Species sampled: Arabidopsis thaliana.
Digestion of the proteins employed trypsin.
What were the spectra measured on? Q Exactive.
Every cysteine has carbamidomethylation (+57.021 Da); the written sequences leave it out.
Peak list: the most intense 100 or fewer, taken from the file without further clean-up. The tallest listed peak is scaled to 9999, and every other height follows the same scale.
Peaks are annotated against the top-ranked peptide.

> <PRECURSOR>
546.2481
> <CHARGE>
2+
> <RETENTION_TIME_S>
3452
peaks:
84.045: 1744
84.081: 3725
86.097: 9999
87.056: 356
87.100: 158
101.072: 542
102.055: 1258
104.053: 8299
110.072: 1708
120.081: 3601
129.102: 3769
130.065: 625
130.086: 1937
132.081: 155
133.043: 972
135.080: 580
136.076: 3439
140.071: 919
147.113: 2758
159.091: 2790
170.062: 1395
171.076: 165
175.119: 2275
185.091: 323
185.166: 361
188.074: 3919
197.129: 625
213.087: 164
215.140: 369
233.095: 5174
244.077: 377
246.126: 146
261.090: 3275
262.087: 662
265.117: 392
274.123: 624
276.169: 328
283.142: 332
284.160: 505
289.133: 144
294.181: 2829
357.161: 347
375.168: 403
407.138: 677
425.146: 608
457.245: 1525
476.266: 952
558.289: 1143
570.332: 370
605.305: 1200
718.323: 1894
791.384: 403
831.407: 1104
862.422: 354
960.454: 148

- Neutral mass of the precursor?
  Computed: 1090.482 Da. Method: (m/z − 1.00728) × 2.

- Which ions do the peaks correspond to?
  y1 +K (147.113), y2 +F (294.181), y3 +Y (457.245), y4 +T (558.289), y5 +C (718.323), y6 +I (831.407), y7 +E (960.454), b2 +ME (261.090), y1-H2O (129.102), y1-NH3 (130.086), y2-H2O (276.169), a2 (233.095), internal CT-H2O (244.077), internal IC-CO (246.126), internal CT (262.087), internal TY (265.117), internal IC (274.123), internal ICT-H2O (357.161), internal ICT (375.168), internal CTY-H2O (407.138), internal CTY (425.146), immonium E-H2O (84.045), immonium K-NH3 (84.081), immonium L/I (86.097), immonium E (102.055), immonium M (104.053), immonium F (120.081), immonium C(cam) (133.043), immonium Y (136.076), immonium L/I isotope (87.100)

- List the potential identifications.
  * MEICTYFK (99%)

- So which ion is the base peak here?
  The peak at m/z 86.097 is assigned to immonium L/I, which represents the immonium ion of leucine or isoleucine.

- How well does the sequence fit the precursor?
  Calculated m/z 546.2486 implies an error of -1.0 ppm.

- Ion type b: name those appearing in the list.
  b2.

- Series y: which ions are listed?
  y1, y2, y3, y4, y5, y6 and y7.